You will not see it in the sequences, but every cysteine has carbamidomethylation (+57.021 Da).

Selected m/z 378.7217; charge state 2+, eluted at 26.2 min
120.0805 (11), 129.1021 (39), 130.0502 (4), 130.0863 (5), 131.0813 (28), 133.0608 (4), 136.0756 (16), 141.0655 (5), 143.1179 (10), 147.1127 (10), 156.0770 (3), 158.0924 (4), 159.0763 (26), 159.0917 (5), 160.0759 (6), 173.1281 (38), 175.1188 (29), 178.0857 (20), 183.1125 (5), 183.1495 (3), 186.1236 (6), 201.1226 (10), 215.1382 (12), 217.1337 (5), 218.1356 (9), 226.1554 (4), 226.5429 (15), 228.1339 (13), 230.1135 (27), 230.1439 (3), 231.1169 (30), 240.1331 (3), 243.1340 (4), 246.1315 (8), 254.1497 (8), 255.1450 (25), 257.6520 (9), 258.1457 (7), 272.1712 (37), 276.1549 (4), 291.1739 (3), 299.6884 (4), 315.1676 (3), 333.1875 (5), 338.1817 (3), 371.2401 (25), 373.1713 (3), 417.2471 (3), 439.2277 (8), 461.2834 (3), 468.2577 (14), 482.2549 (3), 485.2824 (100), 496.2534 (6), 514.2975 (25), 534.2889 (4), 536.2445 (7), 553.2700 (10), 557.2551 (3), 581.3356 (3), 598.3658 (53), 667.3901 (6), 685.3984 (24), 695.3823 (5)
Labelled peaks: y1 = 175.1188 | y2 = 272.1712 | y3 = 371.2401 | y4 = 485.2824 | y5 = 598.3658 | y5++ = 299.6884 | y6 = 685.3984 | b2 = 159.0763 | y1-NH3 = 158.0924 | y2-NH3 = 255.1450 | y4-NH3 = 468.2577 | y5-NH3 = 581.3356 | y5-NH3++ = 291.1739 | y6-H2O = 667.3901 | b2-H2O = 141.0655 | b3-H2O = 254.1497 | a2 = 131.0813 | int(SL-CO) = 173.1281 | int(SL-H2O) = 183.1125 | int(SL) = 201.1226 | int(LN) = 228.1339 | int(SLN) = 315.1676
Suggested sequence: ASLNVPR
Reliability: 99%
Modified residues: none
Molecular formula: C32H57N11O10
Mass error: -0.2 ppm
Share of listed intensity explained: 56%
Backbone bonds with an ion: 6 of 6
Source protein: Oxaloacetate decarboxylase, gamma chain (Ferpe_1625, H9UDU1)
Protein positions: 150-156
Order not fixed by the main ion series: none

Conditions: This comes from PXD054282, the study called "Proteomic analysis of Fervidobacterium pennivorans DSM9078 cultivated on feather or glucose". The sample material stems from Fervidobacterium pennivorans DSM 9078. Conditions of this sample: strain: DSM 9078; genome: CP003260. Proteolytic enzyme: trypsin. Note that the instrument was Orbitrap Exploris 480.